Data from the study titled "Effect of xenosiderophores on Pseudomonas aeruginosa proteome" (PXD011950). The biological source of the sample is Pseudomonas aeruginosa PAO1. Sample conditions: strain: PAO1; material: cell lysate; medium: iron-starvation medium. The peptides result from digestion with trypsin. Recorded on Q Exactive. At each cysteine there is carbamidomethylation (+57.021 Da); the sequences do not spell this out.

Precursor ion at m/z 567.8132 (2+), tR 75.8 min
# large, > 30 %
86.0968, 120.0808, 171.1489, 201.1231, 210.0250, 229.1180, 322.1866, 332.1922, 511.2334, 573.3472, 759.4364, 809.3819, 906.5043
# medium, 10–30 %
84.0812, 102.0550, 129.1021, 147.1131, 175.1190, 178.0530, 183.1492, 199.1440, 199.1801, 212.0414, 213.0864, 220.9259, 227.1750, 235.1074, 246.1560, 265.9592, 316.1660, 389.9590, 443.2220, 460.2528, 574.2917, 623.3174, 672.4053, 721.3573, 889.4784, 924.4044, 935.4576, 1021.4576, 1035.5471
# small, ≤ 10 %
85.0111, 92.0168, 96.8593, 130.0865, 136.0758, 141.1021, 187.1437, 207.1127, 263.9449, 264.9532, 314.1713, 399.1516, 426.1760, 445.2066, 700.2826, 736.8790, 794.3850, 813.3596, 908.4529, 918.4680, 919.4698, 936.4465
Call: VEFSVIQGQK, 99%
Modifications: none
Chemical formula: C51H83N13O16
Monoisotopic mass: 1133.6081 Da
Precursor error: +3.3 ppm
Intensity explained: 47%
Cleavages seen: 7 of 9
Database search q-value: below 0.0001
Protein: Probable cold-shock protein (PA1159, Q9I4H8)
Residues: 50-59
Species: Pseudomonas aeruginosa
Observed mass: 1133.612 Da
Order not shown by the fragments: V5-I6, G8-Q9
Peak annotations: y(1) +K 147.1131 | y(3) +GQ 332.1922 | y(4) +Q 460.2528 | y(6) +VI 672.4053 | y(7) +S 759.4364 | y(8) +F 906.5043 | y(9) +E 1035.5471 | b(2) +VE 229.1180 | y(1)-H2O 129.1021 | y(1)-NH3 130.0865 | y(4)-NH3 443.2220 | y(8)-NH3 889.4784 | b(4)-H2O 445.2066 | a(2) 201.1231 | int. FS-CO 207.1127 | int. FS 235.1074 | immonium K-NH3 84.0812 | immonium L/I 86.0968 | immonium E 102.0550 | immonium F 120.0808